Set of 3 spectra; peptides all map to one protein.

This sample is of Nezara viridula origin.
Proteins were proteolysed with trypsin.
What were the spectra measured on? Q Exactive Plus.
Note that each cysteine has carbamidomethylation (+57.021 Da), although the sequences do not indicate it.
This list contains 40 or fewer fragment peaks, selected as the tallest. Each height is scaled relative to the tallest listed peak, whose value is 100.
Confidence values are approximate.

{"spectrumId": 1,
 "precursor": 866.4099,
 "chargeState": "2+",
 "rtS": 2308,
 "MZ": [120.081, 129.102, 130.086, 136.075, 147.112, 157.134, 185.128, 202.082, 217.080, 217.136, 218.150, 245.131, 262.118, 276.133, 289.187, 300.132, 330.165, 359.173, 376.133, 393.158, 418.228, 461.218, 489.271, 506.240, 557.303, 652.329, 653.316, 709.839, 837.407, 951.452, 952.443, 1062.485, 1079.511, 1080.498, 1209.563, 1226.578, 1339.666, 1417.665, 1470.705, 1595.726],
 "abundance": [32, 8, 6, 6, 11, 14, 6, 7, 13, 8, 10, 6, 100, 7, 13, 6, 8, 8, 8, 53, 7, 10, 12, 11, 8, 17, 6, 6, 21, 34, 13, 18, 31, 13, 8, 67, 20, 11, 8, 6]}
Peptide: FNMLFQNGQYAEAAK [confident]
Marked peaks:
147.11 → y1
218.15 → y2
289.19 → y3
418.23 → y4
489.27 → y5
652.33 → y6
837.41 → y8
951.45 → y9
1079.51 → y10
1226.58 → y11
1339.67 → y12
1470.71 → y13
262.12 → b2
393.16 → b3
506.24 → b4
653.32 → b5
952.44 → b8
1080.50 → b9
129.10 → y1-18
130.09 → y1-17
1209.56 → y11-17
376.13 → b3-17
1062.49 → b9-18
217.14 → ML-28 internal
245.13 → ML internal
276.13 → FQ internal
300.13 → QNG internal
359.17 → NML internal
120.08 → F immonium
136.08 → Y immonium

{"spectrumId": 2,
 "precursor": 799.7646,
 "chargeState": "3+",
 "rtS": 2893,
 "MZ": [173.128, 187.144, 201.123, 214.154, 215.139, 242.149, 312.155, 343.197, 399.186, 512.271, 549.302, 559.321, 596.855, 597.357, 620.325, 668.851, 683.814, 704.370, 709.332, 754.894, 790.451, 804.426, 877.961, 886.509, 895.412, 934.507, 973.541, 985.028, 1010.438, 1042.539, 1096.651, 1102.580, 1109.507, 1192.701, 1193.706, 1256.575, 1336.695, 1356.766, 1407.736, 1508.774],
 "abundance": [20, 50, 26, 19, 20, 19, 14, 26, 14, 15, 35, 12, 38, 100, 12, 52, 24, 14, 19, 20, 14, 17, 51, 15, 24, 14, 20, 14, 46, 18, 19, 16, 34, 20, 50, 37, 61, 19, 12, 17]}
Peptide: ISIDTIFVTAPHESTGGIIGVNR [confident]
Marked peaks:
886.51 → y9
973.54 → y10
1102.58 → y11
620.33 → y12^2
1336.70 → y13
668.85 → y13^2
1407.74 → y14
704.37 → y14^2
1508.77 → y15
754.89 → y15^2
804.43 → y16^2
877.96 → y17^2
934.51 → y18^2
985.03 → y19^2
1042.54 → y20^2
201.12 → b2
512.27 → b5-18
173.13 → a2
Apparently also in the isolation window: TIQFVDWCPTGFK (2+, m/z 799.89): b2 215.14, b3 343.20, y5 549.30, y6 709.33, y7 895.41, y8 1010.44, y9 1109.51, y10 1256.58

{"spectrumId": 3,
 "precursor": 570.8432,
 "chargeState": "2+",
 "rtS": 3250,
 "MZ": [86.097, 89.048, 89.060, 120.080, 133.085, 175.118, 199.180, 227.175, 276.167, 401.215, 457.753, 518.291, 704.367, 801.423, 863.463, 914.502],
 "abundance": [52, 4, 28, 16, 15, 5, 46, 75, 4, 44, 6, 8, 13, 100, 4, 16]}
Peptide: LLLPWLETR [confident]
Marked peaks:
175.12 → y1
276.17 → y2
518.29 → y4
704.37 → y5
801.42 → y6
401.22 → y6^2
914.50 → y7
457.75 → y7^2
227.18 → b2
199.18 → a2
86.10 → L/I immonium

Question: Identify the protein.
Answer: Clathrin heavy chain (NEZAVI_LOCUS4860, A0A9P0EG13).